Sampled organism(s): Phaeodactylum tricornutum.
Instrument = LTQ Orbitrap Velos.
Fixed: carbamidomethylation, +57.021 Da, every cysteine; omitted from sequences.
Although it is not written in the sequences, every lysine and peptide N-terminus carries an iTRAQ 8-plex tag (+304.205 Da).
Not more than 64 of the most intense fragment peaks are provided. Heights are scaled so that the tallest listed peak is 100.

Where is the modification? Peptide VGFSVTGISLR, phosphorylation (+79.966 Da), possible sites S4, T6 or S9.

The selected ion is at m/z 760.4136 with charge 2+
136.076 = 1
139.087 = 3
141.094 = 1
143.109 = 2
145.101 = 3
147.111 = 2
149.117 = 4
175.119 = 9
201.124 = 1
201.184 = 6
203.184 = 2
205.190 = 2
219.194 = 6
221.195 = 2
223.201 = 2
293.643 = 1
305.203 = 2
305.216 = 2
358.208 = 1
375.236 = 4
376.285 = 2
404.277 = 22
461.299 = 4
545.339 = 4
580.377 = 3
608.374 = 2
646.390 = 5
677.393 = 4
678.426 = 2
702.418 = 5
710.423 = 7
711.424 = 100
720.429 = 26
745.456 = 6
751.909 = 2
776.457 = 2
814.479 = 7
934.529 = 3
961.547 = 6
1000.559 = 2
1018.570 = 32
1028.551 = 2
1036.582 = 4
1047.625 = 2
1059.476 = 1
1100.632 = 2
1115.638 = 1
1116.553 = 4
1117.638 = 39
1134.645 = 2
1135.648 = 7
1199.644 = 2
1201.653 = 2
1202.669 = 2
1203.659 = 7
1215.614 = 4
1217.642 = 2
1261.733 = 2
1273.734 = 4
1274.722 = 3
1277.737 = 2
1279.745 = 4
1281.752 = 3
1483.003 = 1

The site turns out to be S4: VGFS[Phospho]VTGISLR. A modification at S4 accounts for y6 at 646.390 and y7 at 745.456, whereas one at T6 does not. Checked against y5 at 545.339, y6 at 646.390 and y7 at 745.456: S4 fits, no fit for S9.

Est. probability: 99%
Peaks accounted for:
* 175.119 = y1 +R
* 375.236 = y3 +SL
* 545.339 = y5 +GI
* 646.390 = y6 +T
* 745.456 = y7 +V
* 1116.553 = y10 +GFS[Phospho]
* 404.277 = b1 +V
* 461.299 = b2 +G
* 608.374 = b3 +F
* 358.208 = y3-NH3
* 814.479 = y8-H3PO4
* 961.547 = y9-H3PO4
* 1018.570 = y10-H3PO4
* 677.393 = b4-H3PO4
* 776.457 = b5-H3PO4
* 934.529 = b7-H3PO4
* 1047.625 = b8-H3PO4
* 1134.645 = b9-H3PO4
* 376.285 = a1
* 580.377 = a3
* 711.424 = p-H3PO4++
* 751.909 = p-NH3++
* 201.124 = VT internal
* 305.216 = tag ion